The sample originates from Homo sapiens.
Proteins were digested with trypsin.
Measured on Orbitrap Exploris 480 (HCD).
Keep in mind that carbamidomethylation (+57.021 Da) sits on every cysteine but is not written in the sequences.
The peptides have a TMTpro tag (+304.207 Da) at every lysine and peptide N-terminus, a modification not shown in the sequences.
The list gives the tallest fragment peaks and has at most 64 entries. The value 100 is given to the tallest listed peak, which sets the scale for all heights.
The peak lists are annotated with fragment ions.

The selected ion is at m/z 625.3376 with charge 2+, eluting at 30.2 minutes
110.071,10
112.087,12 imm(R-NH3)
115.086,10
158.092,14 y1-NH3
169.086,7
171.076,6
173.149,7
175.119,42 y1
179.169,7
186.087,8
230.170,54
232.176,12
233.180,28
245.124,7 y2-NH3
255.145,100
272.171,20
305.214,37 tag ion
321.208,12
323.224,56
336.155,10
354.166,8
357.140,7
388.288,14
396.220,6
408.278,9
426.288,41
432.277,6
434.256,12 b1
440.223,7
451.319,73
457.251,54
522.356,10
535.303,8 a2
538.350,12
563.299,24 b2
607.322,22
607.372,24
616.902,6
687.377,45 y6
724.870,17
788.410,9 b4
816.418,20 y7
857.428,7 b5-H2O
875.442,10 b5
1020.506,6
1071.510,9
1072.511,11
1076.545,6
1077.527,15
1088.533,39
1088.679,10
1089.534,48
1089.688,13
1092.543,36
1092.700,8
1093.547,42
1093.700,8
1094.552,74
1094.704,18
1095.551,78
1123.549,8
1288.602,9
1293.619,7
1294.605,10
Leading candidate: EEPQSISR (confidence 0.90)
Modifications: only the fixed ones
Elemental formula: C46[13C]7H89N13[15N]2O19
Mass error: -2.3 ppm
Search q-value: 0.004
Protein match: Lipid droplet assembly factor 1 (LDAF1, Q96B96)
Position in protein: 4-11
Organism: Homo sapiens